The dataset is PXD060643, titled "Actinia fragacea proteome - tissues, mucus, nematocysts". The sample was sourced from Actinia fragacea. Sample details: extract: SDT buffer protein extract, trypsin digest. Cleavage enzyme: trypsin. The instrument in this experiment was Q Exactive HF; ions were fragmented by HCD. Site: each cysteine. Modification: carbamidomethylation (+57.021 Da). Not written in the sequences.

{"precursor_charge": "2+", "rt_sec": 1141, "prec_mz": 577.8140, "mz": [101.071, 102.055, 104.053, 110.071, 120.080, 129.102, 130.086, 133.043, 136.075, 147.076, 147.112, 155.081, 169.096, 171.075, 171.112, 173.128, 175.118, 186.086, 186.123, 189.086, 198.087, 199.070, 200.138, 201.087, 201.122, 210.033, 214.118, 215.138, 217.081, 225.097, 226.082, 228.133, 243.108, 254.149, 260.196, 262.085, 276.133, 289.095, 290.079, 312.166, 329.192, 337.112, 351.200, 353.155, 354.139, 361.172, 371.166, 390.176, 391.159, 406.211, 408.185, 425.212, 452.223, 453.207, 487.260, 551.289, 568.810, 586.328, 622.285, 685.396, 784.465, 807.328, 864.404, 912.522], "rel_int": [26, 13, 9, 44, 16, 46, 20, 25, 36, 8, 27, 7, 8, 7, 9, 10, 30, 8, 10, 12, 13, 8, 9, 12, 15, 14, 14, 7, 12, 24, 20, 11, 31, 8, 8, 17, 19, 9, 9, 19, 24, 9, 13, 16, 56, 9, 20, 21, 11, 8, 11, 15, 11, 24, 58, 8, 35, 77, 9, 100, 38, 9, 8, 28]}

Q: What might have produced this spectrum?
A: QNQVVVGTPGR - secure, 99%

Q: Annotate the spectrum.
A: a1 (101.07), internal-PG (155.08), y1 (175.12), internal-QV-CO (200.14), b2-H2O (225.10), b2-NH3 (226.08), internal-QV (228.13), b2 (243.11), y3-NH3 (312.17), y3 (329.19), b3-H2O (353.16), b3-NH3 (354.14), b3 (371.17), b4-H2O (452.22), b4-NH3 (453.21), y5 (487.26), b5-H2O (551.29), p-H2O++ (568.81), y6 (586.33), y7 (685.40), y8 (784.47), y9 (912.52)

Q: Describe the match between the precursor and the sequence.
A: With a calculated m/z of 577.8175, the error comes to -6.0 ppm.

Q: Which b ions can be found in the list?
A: b2 and b3.

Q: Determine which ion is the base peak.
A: The peak at m/z 685.396 is the ion y7, which here means the last 7 residues (VVGTPGR), charge 1+.

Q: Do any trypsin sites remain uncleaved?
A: Missed cleavages: none.